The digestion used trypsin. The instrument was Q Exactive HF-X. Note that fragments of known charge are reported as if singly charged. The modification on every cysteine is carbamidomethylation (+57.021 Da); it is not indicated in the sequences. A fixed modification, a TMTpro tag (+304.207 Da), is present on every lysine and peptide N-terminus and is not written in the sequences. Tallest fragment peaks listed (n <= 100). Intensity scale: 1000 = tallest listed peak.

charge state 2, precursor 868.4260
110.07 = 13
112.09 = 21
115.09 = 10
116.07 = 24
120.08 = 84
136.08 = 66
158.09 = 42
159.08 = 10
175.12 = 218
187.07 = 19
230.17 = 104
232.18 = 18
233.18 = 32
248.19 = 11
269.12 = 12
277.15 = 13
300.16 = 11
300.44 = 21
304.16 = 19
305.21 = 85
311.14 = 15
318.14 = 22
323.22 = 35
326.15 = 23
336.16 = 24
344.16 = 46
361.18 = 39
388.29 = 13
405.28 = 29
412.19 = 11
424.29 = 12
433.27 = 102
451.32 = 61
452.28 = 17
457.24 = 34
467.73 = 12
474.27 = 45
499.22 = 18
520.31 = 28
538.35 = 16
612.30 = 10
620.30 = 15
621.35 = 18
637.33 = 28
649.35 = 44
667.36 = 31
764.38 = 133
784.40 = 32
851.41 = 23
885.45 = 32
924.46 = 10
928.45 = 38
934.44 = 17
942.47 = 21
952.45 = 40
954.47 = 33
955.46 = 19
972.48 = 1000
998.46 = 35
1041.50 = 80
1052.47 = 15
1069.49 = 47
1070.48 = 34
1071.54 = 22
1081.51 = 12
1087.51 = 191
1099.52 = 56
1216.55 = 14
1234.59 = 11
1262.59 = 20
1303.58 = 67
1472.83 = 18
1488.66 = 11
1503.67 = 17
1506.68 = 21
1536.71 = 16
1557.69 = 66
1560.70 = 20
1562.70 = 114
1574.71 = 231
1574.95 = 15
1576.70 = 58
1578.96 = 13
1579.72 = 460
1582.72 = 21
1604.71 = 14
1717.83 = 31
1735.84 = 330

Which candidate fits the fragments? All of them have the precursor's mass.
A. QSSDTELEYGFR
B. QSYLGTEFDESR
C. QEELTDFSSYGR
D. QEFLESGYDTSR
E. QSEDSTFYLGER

Selected: E, QSEDSTFYLGER. Matched b and y ions: 7 for A, 5 for B, 3 for C, 3 for D and 19 for E.

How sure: 0.99
Peaks accounted for: immonium R-NH3 (112.09) | immonium F (120.08) | immonium Y (136.08) | y1-NH3 (158.09) | int. GE-CO (159.08) | y1 (175.12) | int. GE (187.07) | int. YL (277.15) | int. LGE (300.16) | y2 (304.16) | cleaved tag (305.21) | int. FY (311.14) | int. STF-H2O (318.14) | int. STF (336.16) | y3-NH3 (344.16) | y3 (361.18) | a1 (405.28) | int. TFY (412.19) | b1 (433.27) | y4-NH3 (457.24) | y4 (474.27) | int. STFY (499.22) | b2 (520.31) | y5-NH3 (620.30) | a3 (621.35) | y5 (637.33) | b3 (649.35) | b4 (764.38) | y6 (784.40) | b5 (851.41) | y7 (885.45) | a6 (924.46) | b6-H2O (934.44) | b6 (952.45) | y8-H2O (954.47) | y8-NH3 (955.46) | y8 (972.48) | y9-H2O (1069.49) | y9-NH3 (1070.48) | b7-H2O (1081.51) | y9 (1087.51) | b7 (1099.52) | y10 (1216.55) | a8 (1234.59) | b8 (1262.59) | y11 (1303.58) | precursor (1735.84)